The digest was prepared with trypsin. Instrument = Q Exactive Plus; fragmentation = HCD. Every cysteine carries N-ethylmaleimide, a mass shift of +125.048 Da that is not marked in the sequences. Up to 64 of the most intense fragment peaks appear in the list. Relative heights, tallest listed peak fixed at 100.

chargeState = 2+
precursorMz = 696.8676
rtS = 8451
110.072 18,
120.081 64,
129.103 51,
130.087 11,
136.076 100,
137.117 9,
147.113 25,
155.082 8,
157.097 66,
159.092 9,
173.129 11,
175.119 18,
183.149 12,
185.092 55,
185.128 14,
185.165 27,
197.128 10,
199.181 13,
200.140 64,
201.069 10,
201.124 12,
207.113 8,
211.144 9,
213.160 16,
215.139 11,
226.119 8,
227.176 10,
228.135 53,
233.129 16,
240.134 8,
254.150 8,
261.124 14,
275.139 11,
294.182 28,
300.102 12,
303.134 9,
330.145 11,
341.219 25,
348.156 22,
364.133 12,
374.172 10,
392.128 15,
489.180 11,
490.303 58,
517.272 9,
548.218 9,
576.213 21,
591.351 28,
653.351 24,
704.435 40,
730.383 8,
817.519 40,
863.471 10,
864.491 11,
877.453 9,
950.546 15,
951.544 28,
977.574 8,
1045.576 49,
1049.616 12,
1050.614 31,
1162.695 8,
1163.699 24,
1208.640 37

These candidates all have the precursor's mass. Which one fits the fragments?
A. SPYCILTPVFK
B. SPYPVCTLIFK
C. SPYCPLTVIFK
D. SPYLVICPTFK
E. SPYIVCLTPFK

It's A: SPYCILTPVFK. Matched b and y ions by option: 12 for A, 7 for B, 9 for C, 7 for D and 7 for E.

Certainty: 99%
What each peak is: y1 = 147.113 | y2 = 294.182 | y4 = 490.303 | y5 = 591.351 | y6 = 704.435 | y7 = 817.519 | y8 = 1045.576 | y9 = 1208.640 | y10++ = 653.351 | b2 = 185.092 | b3 = 348.156 | b4 = 576.213 | y1-H2O = 129.103 | y1-NH3 = 130.087 | b3-H2O = 330.145 | a2 = 157.097 | a4 = 548.218 | PV internal = 197.128 | IL-CO internal = 199.181 | LT internal = 215.139 | IL internal = 227.176 | PY-CO internal = 233.129 | PY internal = 261.124 | YC-CO internal = 364.133 | YC internal = 392.128 | PYC internal = 489.180 | F immonium = 120.081 | Y immonium = 136.076